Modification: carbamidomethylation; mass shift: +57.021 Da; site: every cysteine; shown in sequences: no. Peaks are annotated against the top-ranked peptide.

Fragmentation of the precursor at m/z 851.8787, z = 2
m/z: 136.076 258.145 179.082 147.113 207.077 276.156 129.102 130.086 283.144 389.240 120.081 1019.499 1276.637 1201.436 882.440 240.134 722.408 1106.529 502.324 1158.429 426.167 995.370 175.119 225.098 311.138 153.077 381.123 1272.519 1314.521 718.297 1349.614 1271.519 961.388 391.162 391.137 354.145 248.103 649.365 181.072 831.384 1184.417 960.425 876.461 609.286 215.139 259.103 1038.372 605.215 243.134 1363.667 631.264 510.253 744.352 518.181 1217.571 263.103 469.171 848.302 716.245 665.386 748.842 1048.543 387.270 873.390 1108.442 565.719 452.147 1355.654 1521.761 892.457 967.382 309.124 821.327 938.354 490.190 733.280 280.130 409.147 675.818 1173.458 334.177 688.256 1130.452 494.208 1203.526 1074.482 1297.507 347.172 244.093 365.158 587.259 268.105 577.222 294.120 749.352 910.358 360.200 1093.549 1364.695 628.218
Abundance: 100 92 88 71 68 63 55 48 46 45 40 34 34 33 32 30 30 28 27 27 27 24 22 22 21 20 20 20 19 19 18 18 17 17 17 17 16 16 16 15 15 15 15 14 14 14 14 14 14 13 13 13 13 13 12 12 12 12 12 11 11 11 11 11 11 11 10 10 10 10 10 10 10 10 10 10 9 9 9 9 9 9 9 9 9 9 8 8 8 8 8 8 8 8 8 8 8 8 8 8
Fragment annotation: 120.081 [Imm-F], 129.102 [y1-H2O], 130.086 [y1-NH3], 136.076 [Imm-Y], 147.113 [y1], 179.082 [a1], 207.077 [b1], 215.139 [int. LE-CO], 225.098 [int. SH], 243.134 [int. LE], 244.093 [int. DQ], 258.145 [y2-H2O], 263.103 [int. FD], 276.156 [y2], 334.177 [int. GYL], 354.145 [b2], 381.123 [int. CGY], 389.240 [y3], 391.162 [int. FDQ], 469.171 [b3], 494.208 [int. CGYL], 502.324 [y4], 510.253 [y8++], 518.181 [int. HCGY], 609.286 [y10-NH3++], 665.386 [y5], 722.408 [y6], 748.842 [y12++], 821.327 [b6], 882.440 [y7], 1019.499 [y8], 1038.372 [b8], 1106.529 [y9], 1184.417 [b9-NH3], 1201.436 [b9], 1217.571 [y10-NH3], 1314.521 [b10], 1349.614 [y11]
Best candidate: [Carbamyl]-YFDQSHCGYLLEK
Confidence in the match: very high
Modified residues: carbamylation on the N-terminus
Calculated mass: 1701.7457 Da
Share of listed intensity explained: 58%
Source protein: Cell division cycle and apoptosis regulator protein 1 (CCAR1, Q8IX12)
Measured neutral mass: 1701.743 Da

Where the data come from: The sample was prepared from Homo sapiens. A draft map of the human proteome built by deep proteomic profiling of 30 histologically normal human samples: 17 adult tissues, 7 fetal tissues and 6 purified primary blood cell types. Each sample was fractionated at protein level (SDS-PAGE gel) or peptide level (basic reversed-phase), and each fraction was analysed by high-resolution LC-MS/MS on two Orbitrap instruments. Sample conditions: clinical group: histologically normal; time: adult; material: monocytes; extract: basic reversed-phase peptide fractionation; method: basic reversed-phase fractionation, LTQ Orbitrap Elite; fraction: 08. Fragmentation mode: HCD.